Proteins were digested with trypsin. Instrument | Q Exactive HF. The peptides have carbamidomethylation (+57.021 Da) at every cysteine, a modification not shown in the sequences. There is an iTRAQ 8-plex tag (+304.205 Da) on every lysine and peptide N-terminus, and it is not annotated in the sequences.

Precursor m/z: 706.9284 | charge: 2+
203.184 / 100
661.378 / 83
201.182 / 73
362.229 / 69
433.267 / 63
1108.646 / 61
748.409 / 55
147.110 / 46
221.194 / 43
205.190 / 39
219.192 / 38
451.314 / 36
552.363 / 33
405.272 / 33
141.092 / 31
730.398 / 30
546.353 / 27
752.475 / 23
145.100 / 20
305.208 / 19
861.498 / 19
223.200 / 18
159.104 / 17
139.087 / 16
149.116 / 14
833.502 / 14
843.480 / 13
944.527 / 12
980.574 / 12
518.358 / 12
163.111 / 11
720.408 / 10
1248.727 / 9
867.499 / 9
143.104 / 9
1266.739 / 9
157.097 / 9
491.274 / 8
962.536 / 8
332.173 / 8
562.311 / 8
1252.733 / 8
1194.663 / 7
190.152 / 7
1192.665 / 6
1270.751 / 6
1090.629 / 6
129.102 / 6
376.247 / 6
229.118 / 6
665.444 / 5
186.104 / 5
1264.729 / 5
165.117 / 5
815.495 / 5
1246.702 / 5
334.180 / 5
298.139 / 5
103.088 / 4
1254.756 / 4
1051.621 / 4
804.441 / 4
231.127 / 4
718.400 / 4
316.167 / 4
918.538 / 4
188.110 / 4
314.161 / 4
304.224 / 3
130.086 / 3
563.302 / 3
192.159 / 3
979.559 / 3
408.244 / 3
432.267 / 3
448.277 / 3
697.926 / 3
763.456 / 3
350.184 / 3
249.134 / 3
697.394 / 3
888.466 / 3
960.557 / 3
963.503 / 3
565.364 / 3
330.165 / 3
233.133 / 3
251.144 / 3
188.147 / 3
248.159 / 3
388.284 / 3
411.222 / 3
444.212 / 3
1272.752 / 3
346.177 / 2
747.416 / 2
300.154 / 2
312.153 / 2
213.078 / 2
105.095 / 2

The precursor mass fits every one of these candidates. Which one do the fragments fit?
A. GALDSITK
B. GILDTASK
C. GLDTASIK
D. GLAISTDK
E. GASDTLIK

A, namely GALDSITK. b and y ions matched to peaks: 14 for A, 4 for B, 4 for C, 6 for D and 6 for E.

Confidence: 0.99
What each peak is: y1 at 451.314, y2 at 552.363, y3 at 665.444, y4 at 752.475, y5 at 867.499, y6 at 980.574, y7 at 1051.621, b1 at 362.229, b2 at 433.267, b3 at 546.353, b4 at 661.378, b5 at 748.409, b6 at 861.498, b7 at 962.536, b5-H2O at 730.398, b6-H2O at 843.480, b7-H2O at 944.527, a2 at 405.272, a3 at 518.358, a5 at 720.408, precursor-H2O(2+) at 697.926, internal-ALD at 300.154, tag ion at 305.208